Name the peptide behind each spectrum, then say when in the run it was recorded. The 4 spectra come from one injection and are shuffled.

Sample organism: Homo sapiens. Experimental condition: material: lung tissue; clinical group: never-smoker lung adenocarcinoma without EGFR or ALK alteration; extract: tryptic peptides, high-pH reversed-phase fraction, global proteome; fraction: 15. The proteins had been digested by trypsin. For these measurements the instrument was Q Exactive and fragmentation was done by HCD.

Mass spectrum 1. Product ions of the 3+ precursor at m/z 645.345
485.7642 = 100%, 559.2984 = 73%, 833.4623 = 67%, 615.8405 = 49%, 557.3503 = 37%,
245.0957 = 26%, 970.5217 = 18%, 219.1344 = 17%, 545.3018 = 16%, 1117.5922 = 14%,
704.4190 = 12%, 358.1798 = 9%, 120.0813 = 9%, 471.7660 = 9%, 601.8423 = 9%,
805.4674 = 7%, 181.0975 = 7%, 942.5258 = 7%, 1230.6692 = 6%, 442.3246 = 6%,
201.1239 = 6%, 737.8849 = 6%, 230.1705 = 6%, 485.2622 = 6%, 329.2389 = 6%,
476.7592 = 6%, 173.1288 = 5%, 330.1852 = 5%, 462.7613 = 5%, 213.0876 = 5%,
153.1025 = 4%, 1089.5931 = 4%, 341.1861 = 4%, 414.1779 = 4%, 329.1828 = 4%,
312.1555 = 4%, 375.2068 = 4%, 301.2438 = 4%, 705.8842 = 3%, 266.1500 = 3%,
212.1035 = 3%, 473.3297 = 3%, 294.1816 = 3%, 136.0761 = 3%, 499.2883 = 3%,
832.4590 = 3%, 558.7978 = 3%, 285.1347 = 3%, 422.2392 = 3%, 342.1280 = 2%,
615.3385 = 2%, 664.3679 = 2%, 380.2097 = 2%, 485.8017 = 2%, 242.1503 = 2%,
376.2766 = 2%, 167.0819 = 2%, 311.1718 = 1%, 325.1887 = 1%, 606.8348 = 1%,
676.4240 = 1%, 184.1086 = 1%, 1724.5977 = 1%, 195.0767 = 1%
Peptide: (+229.16)-VLDFEHFLPM(+15.99)LQTV 98%
Labelled peaks: 485.7642 is b6 2+ | 559.2984 is b7 2+ | 833.4623 is b5 | 615.8405 is b8 2+ | 557.3503 is b3 | 245.0957 is int PM(+15.99) | 970.5217 is b6 | 219.1344 is y2 | 1117.5922 is b7 | 704.4190 is b4 | 358.1798 is int LPM(+15.99) | 120.0813 is imm(F) | 805.4674 is a5 | 942.5258 is a6 | 1230.6692 is b8 | 442.3246 is b2 | 201.1239 is y2-H2O | 737.8849 is b10 2+ | 230.1705 is intact tag | 329.2389 is b1 | 476.7592 is b6-H2O 2+ | 1089.5931 is a7 | 414.1779 is int FEH | 329.1828 is y3-H2O | 301.2438 is a1 | 285.1347 is int HF | 664.3679 is b9 2+ | 242.1503 is int LQ | 606.8348 is b8-H2O 2+ | 676.4240 is a4
RT (min): 180.4

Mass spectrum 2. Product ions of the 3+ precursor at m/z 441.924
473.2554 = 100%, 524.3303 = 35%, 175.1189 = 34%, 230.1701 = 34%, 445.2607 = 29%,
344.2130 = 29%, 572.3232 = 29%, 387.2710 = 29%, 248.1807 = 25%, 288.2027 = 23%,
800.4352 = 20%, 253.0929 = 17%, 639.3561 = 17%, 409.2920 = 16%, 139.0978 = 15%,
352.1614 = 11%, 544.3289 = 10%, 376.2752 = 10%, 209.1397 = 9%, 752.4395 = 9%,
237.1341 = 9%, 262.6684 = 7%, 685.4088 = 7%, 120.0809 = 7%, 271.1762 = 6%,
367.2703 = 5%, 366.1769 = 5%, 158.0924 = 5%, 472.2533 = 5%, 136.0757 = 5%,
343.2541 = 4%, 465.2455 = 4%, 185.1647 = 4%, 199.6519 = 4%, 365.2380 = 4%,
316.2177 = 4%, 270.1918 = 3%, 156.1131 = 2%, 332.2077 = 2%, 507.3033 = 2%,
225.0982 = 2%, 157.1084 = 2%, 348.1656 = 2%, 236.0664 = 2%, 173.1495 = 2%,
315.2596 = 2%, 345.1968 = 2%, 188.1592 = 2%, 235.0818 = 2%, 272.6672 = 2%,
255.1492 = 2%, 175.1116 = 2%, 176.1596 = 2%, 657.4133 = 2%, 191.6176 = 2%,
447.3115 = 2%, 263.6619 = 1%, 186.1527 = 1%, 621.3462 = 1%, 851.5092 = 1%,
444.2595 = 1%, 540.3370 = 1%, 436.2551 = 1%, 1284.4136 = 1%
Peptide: (+229.16)-NEVLDHVLR 99%
Labelled peaks: 473.2554 is b2 | 524.3303 is y4 | 175.1189 is y1 | 230.1701 is intact tag | 445.2607 is a2 | 344.2130 is b1 | 572.3232 is b3 | 387.2710 is y3 | 288.2027 is y2 | 800.4352 is b5 | 253.0929 is int DH | 639.3561 is y5 | 352.1614 is int DHV | 544.3289 is a3 | 209.1397 is int HV-CO | 752.4395 is y6 | 237.1341 is int HV | 262.6684 is y4 2+ | 685.4088 is b4 | 271.1762 is y2-NH3 | 366.1769 is int LDH | 158.0924 is y1-NH3 | 465.2455 is int VLDH | 316.2177 is a1 | 270.1918 is y2-H2O | 507.3033 is y4-NH3 | 225.0982 is int DH-CO | 157.1084 is y1-H2O | 657.4133 is a4 | 621.3462 is y5-H2O | 851.5092 is y7
RT (min): 124.9

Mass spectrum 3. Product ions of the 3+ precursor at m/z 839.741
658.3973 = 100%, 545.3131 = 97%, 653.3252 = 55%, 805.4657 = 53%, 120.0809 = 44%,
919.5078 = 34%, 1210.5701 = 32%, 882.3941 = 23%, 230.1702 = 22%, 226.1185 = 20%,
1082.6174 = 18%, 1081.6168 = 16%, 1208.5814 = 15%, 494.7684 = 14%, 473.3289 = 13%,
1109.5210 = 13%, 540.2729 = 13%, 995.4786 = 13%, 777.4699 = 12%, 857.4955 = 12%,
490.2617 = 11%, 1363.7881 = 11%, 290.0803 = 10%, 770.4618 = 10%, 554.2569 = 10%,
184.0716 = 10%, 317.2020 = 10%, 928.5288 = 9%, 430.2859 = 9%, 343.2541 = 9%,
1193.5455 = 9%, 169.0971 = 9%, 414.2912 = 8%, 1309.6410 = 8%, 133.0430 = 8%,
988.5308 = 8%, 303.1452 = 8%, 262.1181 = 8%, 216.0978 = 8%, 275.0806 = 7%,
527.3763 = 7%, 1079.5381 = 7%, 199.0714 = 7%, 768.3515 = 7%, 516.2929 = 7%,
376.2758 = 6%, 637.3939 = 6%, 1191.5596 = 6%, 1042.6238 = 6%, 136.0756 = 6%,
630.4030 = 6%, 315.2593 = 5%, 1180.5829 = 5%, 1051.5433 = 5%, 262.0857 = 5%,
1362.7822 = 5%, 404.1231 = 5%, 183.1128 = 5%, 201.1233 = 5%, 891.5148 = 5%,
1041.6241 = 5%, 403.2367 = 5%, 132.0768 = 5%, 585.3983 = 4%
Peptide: (+229.16)-SLDLFNC(+57.02)EVTNLNDYRESV 99%
Labelled peaks: 658.3973 is b4 | 545.3131 is b3 | 653.3252 is y5 | 805.4657 is b5 | 120.0809 is imm(F) | 919.5078 is b6 | 1210.5701 is y10 | 882.3941 is y7 | 230.1702 is intact tag | 1208.5814 is b8 | 1109.5210 is y9 | 995.4786 is y8 | 777.4699 is a5 | 490.2617 is y4 | 290.0803 is int C(+57.02)E | 317.2020 is b1 | 430.2859 is b2 | 1193.5455 is y10-NH3 | 1309.6410 is y11 | 133.0430 is imm(C(cam)) | 262.1181 is int FN | 216.0978 is int TN | 275.0806 is int NC(+57.02) | 1079.5381 is b7 | 768.3515 is y6 | 1191.5596 is b8-NH3 | 136.0756 is imm(Y) | 630.4030 is a4 | 1180.5829 is a8 | 1051.5433 is a7 | 262.0857 is int C(+57.02)E-CO | 404.1231 is int NC(+57.02)E | 183.1128 is int VT-H2O | 201.1233 is int VT | 891.5148 is a6
RT (min): 170.8

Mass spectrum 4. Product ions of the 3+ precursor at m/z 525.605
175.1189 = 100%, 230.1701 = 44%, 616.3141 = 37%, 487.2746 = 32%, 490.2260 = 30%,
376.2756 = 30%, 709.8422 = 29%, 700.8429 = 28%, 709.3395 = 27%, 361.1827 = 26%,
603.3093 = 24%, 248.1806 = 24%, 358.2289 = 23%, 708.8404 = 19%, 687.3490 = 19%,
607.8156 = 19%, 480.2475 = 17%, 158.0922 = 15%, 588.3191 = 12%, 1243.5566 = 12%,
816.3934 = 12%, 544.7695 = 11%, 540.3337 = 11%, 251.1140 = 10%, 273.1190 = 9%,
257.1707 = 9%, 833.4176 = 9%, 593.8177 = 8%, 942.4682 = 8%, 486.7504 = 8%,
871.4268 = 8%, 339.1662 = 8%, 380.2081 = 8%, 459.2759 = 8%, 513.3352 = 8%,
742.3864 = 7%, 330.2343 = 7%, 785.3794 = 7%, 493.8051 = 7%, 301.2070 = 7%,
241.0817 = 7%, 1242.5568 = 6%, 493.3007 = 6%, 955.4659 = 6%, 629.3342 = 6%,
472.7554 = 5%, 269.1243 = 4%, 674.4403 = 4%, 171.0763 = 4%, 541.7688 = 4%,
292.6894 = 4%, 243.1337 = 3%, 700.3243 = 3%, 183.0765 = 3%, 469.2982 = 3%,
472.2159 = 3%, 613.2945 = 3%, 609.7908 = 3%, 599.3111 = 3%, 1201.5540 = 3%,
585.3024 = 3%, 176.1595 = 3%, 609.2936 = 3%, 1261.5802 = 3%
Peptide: (+229.16)-QEEAERLEADR 99%
Labelled peaks: 175.1189 is y1 | 230.1701 is intact tag | 616.3141 is b3 | 487.2746 is b2 | 490.2260 is y4 | 700.8429 is b10 2+ | 361.1827 is y3 | 603.3093 is y5 | 358.2289 is b1 | 687.3490 is b4 | 607.8156 is b8 2+ | 480.2475 is y8 2+ | 158.0922 is y1-NH3 | 588.3191 is a3 | 816.3934 is b5 | 544.7695 is y9 2+ | 273.1190 is y2-NH3 | 942.4682 is y8-NH3 | 486.7504 is b6 2+ | 871.4268 is y7-NH3 | 380.2081 is y6 2+ | 459.2759 is a2 | 742.3864 is y6-NH3 | 330.2343 is a1 | 955.4659 is b6-NH3 | 243.1337 is int LE | 472.2159 is y4-H2O | 609.7908 is y10 2+ 13C | 585.3024 is y5-H2O | 609.2936 is y10 2+
RT (min): 93.2